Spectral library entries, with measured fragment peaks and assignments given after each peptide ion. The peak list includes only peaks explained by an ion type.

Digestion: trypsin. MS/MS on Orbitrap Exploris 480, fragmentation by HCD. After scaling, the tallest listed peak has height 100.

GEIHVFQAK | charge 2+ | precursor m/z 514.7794
101.07 / 16 Imm-Q
110.07 / 100 Imm-H
120.08 / 33 Imm-F
129.10 / 73 y1-H2O+
130.09 / 31 y1-NH3+
147.11 / 55 y1+
159.08 / 24 a2+
187.07 / 33 b2+
201.12 / 15 y2-NH3+
218.15 / 35 y2+
251.15 / 17 int. IH
365.21 / 99 y6++
409.22 / 17 a4+
421.75 / 37 y7++
437.21 / 33 b4+
493.28 / 65 y4+
536.28 / 32 b5+
592.35 / 68 y5+
683.35 / 17 b6+
729.40 / 66 y6+
811.41 / 14 b7+
Reliability: 0.99

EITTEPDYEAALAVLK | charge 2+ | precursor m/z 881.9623
102.05 / 5 a1+
129.10 / 7 y1-H2O+
136.08 / 7 Imm-Y
147.11 / 7 y1+
185.09 / 15 int. PD-CO
203.10 / 5 int. TT
213.09 / 6 int. PD
215.14 / 27 a2+
243.13 / 17 b2+
260.20 / 6 y2+
326.17 / 14 b3-H2O+
344.18 / 6 b3+
427.22 / 13 b4-H2O+
430.30 / 5 y4+
556.26 / 11 b5-H2O+
595.33 / 18 y11++
647.26 / 7 int. PDYEAA
685.46 / 6 y7+
814.50 / 5 y8+
977.57 / 6 y9+
1189.65 / 100 y11+
1318.69 / 10 y12+
1419.74 / 9 y13+
1520.78 / 6 y14+
Reliability: 0.99